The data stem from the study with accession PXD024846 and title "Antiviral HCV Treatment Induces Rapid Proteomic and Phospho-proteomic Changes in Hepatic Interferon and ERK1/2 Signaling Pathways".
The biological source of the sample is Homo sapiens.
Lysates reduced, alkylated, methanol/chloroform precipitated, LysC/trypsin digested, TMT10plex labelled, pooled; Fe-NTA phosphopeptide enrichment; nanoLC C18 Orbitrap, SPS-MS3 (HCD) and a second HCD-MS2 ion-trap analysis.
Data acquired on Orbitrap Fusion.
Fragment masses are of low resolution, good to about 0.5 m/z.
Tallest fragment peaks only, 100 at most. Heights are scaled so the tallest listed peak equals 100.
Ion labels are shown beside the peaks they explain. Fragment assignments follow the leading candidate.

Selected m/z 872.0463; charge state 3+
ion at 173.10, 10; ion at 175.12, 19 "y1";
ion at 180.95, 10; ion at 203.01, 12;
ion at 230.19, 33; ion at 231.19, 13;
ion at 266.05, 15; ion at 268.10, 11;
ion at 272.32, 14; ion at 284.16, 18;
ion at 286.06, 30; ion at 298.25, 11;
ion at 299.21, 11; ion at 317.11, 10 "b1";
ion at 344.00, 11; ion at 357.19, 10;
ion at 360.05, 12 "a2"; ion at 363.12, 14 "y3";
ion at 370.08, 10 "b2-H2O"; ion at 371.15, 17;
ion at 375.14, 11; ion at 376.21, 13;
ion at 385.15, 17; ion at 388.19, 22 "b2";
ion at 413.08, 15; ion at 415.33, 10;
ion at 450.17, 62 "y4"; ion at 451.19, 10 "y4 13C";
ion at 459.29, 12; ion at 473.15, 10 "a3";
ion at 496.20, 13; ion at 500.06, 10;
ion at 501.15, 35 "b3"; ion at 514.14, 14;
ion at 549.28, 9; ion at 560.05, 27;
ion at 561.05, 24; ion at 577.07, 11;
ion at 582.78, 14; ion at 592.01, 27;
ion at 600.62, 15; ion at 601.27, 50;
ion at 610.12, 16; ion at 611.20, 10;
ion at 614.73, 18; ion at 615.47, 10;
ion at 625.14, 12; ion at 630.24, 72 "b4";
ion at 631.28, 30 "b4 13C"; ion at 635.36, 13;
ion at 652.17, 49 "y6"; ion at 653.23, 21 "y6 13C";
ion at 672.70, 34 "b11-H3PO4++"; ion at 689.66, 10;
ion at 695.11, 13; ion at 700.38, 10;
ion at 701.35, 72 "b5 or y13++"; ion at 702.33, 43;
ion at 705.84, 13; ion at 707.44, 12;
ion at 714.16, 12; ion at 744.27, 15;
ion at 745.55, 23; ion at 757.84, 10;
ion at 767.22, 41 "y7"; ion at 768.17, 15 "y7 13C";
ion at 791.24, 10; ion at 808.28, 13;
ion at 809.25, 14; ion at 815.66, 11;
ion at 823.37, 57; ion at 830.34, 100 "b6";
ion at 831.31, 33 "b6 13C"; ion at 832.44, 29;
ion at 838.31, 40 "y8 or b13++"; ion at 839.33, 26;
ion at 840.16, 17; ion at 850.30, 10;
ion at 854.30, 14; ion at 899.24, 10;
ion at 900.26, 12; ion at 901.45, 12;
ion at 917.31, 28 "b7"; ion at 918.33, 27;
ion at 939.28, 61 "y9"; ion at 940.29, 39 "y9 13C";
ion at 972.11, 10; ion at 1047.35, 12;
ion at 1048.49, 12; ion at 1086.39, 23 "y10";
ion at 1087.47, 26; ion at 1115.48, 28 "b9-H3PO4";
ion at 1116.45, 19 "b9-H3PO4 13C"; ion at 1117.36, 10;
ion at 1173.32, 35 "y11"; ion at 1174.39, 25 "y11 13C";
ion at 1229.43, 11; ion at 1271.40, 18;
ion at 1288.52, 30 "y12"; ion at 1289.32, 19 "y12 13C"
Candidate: [+229.1629]-SALEAESES[+79.9663]LDSFTADSDSTSR
Confidence in the match: strong
Calculated monoisotopic mass: 2613.1170 Da
Precursor error: +0.0 ppm
Share of listed intensity explained: 48%
Protein: Synaptotagmin-like protein 4 (SYTL4, Q96C24)
Location: 193-214
Taxon: Homo sapiens
Precursor neutral mass: 2613.117 Da
Order taken from the database: A5-E6, E8-L10, T14-A15, S17-D18, T20-S21